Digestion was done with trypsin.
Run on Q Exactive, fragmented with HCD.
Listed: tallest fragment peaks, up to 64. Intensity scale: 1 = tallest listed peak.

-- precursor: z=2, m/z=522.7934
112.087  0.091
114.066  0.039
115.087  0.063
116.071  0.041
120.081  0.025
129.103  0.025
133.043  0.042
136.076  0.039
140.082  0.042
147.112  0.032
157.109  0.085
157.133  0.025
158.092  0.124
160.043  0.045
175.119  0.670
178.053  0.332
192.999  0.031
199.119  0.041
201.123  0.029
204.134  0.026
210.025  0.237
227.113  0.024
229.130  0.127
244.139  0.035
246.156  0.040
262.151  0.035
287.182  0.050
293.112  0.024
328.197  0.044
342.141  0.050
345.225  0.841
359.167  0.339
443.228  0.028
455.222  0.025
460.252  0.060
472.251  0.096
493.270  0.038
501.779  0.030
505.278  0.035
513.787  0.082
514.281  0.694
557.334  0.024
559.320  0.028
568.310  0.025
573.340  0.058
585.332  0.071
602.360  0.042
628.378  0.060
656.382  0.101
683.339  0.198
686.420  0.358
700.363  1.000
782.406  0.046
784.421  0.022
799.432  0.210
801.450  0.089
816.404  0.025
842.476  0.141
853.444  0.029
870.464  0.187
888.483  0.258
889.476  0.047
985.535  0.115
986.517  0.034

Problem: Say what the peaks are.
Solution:
y(1) +R 175.12
y(2) +A 246.16
y(3) +V 345.23
y(4) +D 460.25
y(5) +L 573.34
y(6) +L 686.42
y(7) +D 801.45
y(8) +S 888.48
b(2) +RS 244.14
b(3) +D 359.17
b(4) +L 472.25
b(5) +L 585.33
b(6) +D 700.36
b(7) +V 799.43
b(8) +A 870.46
y(1)-H2O 157.11
y(1)-NH3 158.09
y(2)-NH3 229.13
y(3)-NH3 328.20
y(4)-NH3 443.23
y(7)-NH3 784.42
b(2)-NH3 227.11
b(3)-NH3 342.14
b(4)-NH3 455.22
b(5)-NH3 568.31
b(6)-NH3 683.34
b(7)-NH3 782.41
b(8)-NH3 853.44
a(8) 842.48
p-H2O++ 513.79
p-NH3++ 514.28
imm. R-NH3 112.09

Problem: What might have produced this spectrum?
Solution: RSDLLDVAR, probability 99%

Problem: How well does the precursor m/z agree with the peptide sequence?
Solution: The calculated m/z is 522.7935, so the error is -0.1 ppm.

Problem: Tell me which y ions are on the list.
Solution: y1, y2, y3, y4, y5, y6, y7 and y8.